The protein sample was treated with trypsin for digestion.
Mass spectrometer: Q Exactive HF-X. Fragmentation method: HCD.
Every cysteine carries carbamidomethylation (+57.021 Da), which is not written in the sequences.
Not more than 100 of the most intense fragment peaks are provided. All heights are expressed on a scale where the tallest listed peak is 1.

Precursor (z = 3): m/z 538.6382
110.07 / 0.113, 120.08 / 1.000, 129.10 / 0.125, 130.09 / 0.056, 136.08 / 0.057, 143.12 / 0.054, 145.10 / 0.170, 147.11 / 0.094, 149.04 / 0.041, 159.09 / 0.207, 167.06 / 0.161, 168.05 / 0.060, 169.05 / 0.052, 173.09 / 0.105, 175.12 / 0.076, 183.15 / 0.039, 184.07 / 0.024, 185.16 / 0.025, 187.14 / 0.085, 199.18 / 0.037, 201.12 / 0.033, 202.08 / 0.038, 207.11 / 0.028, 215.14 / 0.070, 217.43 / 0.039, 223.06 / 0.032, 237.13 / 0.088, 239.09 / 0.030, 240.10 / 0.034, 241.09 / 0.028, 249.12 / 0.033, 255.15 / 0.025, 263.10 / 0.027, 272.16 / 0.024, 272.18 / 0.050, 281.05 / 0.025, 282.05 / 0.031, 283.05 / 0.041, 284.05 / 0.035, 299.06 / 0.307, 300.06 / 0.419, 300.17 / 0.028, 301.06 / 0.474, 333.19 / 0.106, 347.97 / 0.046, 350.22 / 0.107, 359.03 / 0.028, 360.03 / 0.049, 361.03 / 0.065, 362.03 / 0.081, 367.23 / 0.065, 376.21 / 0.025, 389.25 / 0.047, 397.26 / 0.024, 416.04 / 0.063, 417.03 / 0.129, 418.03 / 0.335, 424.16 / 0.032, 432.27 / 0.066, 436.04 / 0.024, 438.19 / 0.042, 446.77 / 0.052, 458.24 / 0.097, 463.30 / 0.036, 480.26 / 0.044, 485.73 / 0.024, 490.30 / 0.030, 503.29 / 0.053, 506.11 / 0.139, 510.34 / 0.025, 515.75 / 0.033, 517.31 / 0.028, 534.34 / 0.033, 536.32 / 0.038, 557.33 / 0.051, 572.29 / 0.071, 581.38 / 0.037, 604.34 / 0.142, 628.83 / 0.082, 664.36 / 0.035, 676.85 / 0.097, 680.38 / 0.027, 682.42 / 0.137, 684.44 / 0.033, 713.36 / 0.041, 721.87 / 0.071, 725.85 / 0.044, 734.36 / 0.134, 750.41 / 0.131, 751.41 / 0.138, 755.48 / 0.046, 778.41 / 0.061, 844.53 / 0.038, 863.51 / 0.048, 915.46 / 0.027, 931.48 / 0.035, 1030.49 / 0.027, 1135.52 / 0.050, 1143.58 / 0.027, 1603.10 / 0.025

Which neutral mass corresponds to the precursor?
The m/z less the proton mass (1.00728), all multiplied by 3, is 1612.893 Da.

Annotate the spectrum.
y1 +K: 147.11
y2 +K[GG]: 389.25
y3 +N: 503.29
y4 +T: 604.34
y5 +F: 751.41
y5++: 376.21
b2 +VH: 237.13
b3 +L: 350.22
b4 +I: 463.30
b5 +A: 534.34
b7 +TD: 750.41
y1-H2O: 129.10
y1-NH3: 130.09
int(TNK[GG]): 458.24
immonium H: 110.07
immonium F: 120.08

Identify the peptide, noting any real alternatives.
VHLIATDIFTNK[GG]K
P(correct): 0.99

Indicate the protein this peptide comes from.
Eukaryotic translation initiation factor 5A (A0A0F7SQT9), residues 59 to 71.

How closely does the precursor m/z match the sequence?
Calculated m/z: 538.6385; error: -0.6 ppm.

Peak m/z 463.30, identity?
m/z 463.30 represents b4, namely the first 4 residues (VHLI), charge 1+.